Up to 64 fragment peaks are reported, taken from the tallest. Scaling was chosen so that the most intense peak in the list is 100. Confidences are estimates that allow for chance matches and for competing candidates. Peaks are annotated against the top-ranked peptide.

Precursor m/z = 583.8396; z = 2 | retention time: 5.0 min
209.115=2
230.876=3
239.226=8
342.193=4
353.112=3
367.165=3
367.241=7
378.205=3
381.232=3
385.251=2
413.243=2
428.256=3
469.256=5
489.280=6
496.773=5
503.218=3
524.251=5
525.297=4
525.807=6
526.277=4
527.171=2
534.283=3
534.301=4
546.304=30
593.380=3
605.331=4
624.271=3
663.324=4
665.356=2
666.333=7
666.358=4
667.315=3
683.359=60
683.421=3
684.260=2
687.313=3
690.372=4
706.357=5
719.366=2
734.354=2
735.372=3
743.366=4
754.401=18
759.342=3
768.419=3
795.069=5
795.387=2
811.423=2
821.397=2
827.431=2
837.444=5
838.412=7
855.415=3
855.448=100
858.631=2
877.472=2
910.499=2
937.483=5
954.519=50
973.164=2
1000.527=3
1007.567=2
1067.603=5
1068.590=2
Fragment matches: 489.28 (y4), 546.30 (y5), 683.36 (y6), 754.40 (y7), 855.45 (y8), 954.52 (y9), 1067.60 (y10), 534.30 (y10++), 665.36 (y6-H2O), 666.33 (y6-NH3), 837.44 (y8-H2O), 838.41 (y8-NH3), 937.48 (y9-NH3), 525.30 (y10-H2O++)
Top hit: VLVTAHGNSLR
Conf.: 99%
Modifications: none
Calculated monoisotopic mass: 1165.6568 Da
Bonds covered: 7 of 10
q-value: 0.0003
Source protein: Phosphoglycerate mutase (PGM1, A0A0Y9WPW4)
Residues: 179-189
Protein's organism: Plasmodium berghei
Neutral mass: 1165.665 Da
Order not shown by the fragments: N8-R11

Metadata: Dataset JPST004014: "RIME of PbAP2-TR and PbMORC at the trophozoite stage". Species sampled: Plasmodium berghei. Sample conditions: material: parasites from infected mouse whole blood; time: 12 h post infection (trophozoite stage); extract: anti-GFP chromatin immunoprecipitation (RIME). Enzyme: trypsin.